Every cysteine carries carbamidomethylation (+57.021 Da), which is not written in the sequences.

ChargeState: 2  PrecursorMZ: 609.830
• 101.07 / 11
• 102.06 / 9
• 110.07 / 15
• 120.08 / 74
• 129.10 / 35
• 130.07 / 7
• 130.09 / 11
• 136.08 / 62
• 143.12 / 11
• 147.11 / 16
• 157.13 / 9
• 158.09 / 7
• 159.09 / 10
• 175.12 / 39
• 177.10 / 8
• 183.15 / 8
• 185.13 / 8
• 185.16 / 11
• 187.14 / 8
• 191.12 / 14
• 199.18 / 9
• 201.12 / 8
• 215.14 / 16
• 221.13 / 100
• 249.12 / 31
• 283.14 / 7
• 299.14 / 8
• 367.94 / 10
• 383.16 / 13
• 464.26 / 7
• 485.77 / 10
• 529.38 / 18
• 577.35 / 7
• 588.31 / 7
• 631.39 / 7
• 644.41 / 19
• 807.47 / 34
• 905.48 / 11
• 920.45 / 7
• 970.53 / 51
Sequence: TFYYDLLKR - secure, 99%
PTMs: none; Chemical formula: C59H87N13O15; Calculated monoisotopic mass: 1217.6445 Da; Explained intensity: 59%; Cleavages seen: 5 of 8; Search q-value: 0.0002; Order not shown by the fragments: T1-F2, L6-K8
Assigned peaks: 221.13 -> a2+ | 120.08 -> imm(F) | 136.08 -> imm(Y) | 970.53 -> y7+ | 175.12 -> y1+ | 807.47 -> y6+ | 249.12 -> b2+ | 644.41 -> y5+ | 529.38 -> y4+ | 485.77 -> y7++ | 158.09 -> y1-NH3+

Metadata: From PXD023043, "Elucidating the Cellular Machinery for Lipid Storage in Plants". The sample is from Nicotiana benthamiana. The sample: material: leaf GFP affinity capture eluate; extract: GFP-Trap pull-down, in-gel trypsin digest. Digested with trypsin. Mass spectrometer: Q Exactive.